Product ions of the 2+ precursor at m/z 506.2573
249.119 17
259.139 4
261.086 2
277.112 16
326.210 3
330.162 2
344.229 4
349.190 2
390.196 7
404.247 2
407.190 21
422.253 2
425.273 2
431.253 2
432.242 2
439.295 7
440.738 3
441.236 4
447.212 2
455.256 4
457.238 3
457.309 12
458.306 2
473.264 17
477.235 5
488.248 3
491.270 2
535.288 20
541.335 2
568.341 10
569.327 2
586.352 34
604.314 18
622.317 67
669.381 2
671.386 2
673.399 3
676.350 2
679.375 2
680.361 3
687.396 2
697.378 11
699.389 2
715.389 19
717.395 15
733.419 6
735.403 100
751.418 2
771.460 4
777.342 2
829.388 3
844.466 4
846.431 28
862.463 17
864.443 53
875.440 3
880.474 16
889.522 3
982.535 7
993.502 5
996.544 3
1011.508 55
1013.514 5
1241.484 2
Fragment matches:
| m/z | ion |
|---|---|
| 407.190 | y3 |
| 535.288 | y4 |
| 622.317 | y5 |
| 735.403 | y6 |
| 864.443 | y7 |
| 277.112 | b2 |
| 390.196 | b3 |
| 477.235 | b4 |
| 733.419 | b6 |
| 862.463 | b7 |
| 261.086 | y2-H2O |
| 259.139 | y4-H2O++ |
| 604.314 | y5-H2O |
| 717.395 | y6-H2O |
| 846.431 | y7-H2O |
| 249.119 | a2 |
| 1011.508 | parent |
| 330.162 | internal EIS |
| 344.229 | internal SKK |
| 457.309 | internal ISKK |
| 473.264 | internal SKKE |
| 458.306 | internal ISKK isotope |
ID: FEISKKEM
Confidence: near certain
Close rivals: none in contention
Elemental formula: C45H74N10O14S | Calculated monoisotopic mass: 1010.5107 Da | Precursor error: -10.5 ppm | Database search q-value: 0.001 | Order not shown by the fragments: none

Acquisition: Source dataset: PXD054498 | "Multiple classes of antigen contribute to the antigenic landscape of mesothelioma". Source species: Homo sapiens. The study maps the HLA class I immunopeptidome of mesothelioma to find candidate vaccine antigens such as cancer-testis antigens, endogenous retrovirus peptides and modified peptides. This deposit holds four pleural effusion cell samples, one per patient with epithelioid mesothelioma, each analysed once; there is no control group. The sample: material: pleural effusion cells; clinical group: epithelioid malignant pleural mesothelioma; extract: HLA class I peptides (W6/32 immunoprecipitation). The peptides were analyzed without enzymatic digestion. The mass spectrometer was Bruker Daltonics timsTOF series.